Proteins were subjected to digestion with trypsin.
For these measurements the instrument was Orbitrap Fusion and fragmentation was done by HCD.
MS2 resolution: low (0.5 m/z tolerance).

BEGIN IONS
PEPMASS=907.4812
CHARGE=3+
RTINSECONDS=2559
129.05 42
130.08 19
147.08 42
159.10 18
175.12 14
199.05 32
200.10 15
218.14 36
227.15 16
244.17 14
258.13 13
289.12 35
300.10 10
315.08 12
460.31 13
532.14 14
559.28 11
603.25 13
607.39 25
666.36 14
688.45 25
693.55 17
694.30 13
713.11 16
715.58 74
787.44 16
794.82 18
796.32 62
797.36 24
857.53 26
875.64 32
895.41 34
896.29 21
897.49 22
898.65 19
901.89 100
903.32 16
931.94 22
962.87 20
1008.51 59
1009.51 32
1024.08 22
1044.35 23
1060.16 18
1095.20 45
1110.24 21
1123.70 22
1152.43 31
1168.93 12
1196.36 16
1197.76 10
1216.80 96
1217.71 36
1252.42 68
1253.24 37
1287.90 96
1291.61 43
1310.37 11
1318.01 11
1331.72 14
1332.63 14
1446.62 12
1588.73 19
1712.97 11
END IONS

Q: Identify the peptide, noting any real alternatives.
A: RIVQSPDVIPADSEAGRAALAAGGEAAK, probability 99%

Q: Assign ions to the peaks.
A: {"a1 or y1-H2O": 129.05, "y1": 147.08, "y2": 218.14, "y3": 289.12, "y6": 532.14, "y7": 603.25, "y14^2": 607.39, "y23^3": 713.11, "y16^2": 715.58, "y9": 787.44, "b7": 796.32, "b7 iso1": 797.36, "b8": 895.41, "b8 iso1": 896.29, "b18^2": 931.94, "y21^2": 962.87, "b9": 1008.51, "b9 iso1": 1009.51, "b20^2": 1024.08, "b22^2": 1095.20, "b23^2": 1123.70, "b24^2": 1152.43, "b25^2": 1216.80, "b26^2": 1252.42, "b27^2": 1287.90, "b12": 1291.61}

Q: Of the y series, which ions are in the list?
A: y1, y2, y3, y6, y7, y9, y14, y16, y21 and y23.

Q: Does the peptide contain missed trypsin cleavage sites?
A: The count is 2, after R1 and R17.